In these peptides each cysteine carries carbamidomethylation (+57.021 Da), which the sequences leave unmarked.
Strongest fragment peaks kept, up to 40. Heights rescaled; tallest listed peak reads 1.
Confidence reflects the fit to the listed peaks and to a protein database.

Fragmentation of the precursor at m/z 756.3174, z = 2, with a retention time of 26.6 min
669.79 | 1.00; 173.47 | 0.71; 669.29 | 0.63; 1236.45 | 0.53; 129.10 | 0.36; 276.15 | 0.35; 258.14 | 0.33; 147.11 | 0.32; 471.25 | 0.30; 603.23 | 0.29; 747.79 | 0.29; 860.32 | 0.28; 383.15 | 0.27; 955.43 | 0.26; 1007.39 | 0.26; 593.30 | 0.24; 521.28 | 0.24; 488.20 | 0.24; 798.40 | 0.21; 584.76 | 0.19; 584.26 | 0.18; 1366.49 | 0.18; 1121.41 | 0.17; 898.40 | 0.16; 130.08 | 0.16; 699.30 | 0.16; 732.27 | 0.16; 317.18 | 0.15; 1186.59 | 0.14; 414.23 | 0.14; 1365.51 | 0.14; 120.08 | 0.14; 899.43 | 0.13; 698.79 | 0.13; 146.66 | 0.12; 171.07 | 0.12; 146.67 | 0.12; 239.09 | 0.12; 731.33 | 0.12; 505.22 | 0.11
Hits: {"DRTDDEQFNDEK": 0.99}
Theoretical neutral mass: 1510.6172 Da
Error: +2.0 ppm
Intensity explained: 44%
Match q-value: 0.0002
Taxon: Labeo rohita
Measured neutral mass: 1510.620 Da
Order not fixed by the main ion series: R2-D5
What each peak is:
  1236.45 b10
  129.10 y1-H2O
  276.15 y2
  258.14 y2-H2O
  147.11 y1
  603.23 b5
  747.79 prec-NH3^2+
  860.32 b7
  1007.39 b8
  488.20 y4-NH3
  1121.41 b9
  130.08 y1-NH3
  699.30 y11^2+ M+1
  732.27 b6
  1365.51 b11
  120.08 imm(F)
  698.79 y11^2+
  505.22 y4

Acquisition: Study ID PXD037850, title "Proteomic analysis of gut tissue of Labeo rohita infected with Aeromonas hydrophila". Taxonomy: Labeo rohita. Recorded for this sample: material: intestine tissue; treatment: vehicle (PBS injection); time: 48 hours post infection. Protease: trypsin. The instrument was Orbitrap Fusion, and the fragmentation method was HCD.